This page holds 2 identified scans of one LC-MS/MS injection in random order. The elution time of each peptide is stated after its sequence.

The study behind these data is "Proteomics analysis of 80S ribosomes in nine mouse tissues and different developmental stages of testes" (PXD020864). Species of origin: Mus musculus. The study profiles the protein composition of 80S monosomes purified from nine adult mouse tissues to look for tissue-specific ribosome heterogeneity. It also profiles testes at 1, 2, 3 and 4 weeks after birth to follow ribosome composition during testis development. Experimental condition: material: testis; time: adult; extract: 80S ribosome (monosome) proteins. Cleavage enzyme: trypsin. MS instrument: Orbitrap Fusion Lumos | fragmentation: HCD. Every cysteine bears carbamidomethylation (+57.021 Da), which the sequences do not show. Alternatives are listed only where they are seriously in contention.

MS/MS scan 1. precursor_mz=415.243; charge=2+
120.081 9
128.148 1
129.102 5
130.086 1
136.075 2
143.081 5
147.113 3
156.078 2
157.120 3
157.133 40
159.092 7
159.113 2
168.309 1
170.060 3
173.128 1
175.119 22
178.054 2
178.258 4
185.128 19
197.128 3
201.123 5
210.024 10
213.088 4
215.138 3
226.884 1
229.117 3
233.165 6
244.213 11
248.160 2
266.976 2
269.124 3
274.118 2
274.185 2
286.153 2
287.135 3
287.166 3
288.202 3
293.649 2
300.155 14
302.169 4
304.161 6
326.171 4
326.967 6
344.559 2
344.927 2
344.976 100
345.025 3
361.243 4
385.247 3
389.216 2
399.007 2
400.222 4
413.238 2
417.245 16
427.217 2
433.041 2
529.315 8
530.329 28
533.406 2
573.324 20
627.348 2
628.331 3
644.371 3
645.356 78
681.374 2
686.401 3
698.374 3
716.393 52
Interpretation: LADLIER, 95%
Labelled peaks: y5 at 645.356, y6 at 716.393, a2 at 157.133, y4 at 530.329, y1 at 175.119, b2 at 185.128, y3 at 417.245, b3 at 300.155, y2 at 304.161, internal-DL-CO at 201.123, y3-NH3 at 400.222, y2-NH3 at 287.135, y5-NH3 at 628.331, internal-DL at 229.117, y5-H2O at 627.348, b4 at 413.238, y2-H2O at 286.153
RT: 35.7 min

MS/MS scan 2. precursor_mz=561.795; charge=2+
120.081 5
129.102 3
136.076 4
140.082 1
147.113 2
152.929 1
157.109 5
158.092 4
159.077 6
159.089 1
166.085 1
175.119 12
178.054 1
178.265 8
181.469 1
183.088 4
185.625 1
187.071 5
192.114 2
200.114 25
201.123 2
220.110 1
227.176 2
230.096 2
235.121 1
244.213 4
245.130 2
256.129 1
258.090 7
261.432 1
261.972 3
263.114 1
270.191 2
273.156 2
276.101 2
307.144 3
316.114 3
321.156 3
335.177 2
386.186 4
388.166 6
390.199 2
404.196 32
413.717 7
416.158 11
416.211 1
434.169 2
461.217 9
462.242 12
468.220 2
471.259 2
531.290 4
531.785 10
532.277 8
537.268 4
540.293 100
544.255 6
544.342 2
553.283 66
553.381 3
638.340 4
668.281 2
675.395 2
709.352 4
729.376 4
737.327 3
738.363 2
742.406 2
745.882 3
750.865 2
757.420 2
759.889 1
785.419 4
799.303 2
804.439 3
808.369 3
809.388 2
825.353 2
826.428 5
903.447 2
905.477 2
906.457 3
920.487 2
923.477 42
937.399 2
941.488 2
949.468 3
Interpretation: (carb)-RPPPFFYR, 85%
Labelled peaks: prec-NH3 2+ at 553.283, y7 at 923.477, b1 at 200.114, y7 2+ at 462.242, y1 at 175.119, y6 2+ at 413.717, y6 at 826.428, y1-H2O at 157.109, F immonium at 120.081, y5 at 729.376, b6 at 785.419, Y immonium at 136.076, b5 at 638.340, y1-NH3 at 158.092, y2-NH3 at 321.156, y7-NH3 at 906.457, y6-NH3 at 809.388, a6 at 757.420, y3-NH3 at 468.220
RT: 56.0 min